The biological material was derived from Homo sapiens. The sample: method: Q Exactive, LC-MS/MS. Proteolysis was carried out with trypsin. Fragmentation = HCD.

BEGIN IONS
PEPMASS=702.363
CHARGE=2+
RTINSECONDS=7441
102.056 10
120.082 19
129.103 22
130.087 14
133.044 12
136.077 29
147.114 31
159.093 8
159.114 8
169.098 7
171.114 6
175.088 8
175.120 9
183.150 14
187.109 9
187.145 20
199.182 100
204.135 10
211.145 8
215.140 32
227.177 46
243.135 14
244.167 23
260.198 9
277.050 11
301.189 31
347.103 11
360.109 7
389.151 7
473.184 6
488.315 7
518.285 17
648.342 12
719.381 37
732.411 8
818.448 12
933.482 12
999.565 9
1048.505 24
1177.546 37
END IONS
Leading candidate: ILQ[Deamidated]DDVAC[Carbamidomethyl]DIIK (confidence 0.99)
Mods: deamidation on Q3 and carbamidomethylation on C8; Elemental formula: C60H102N14O22S; Monoisotopic mass: 1402.7014 Da; Bonds covered: 9 of 11; Protein's organism: Homo sapiens; Precursor neutral mass: 1402.711 Da
Fragment annotation: 129.103: y1-H2O, 130.087: y1-NH3, 133.044: imm(C(cam)), 147.114: y1, 171.114: int. VA, 199.182: a2, 215.140: int. LQ[Deamidated]-CO, 227.177: b2, 243.135: int. LQ[Deamidated], 260.198: y2, 347.103: int. AC[Carbamidomethyl]D, 360.109: int. Q[Deamidated]DD, 389.151: int. C[Carbamidomethyl]DI, 488.315: y4, 648.342: y5, 719.381: y6, 818.448: y7, 933.482: y8, 1048.505: y9, 1177.546: y10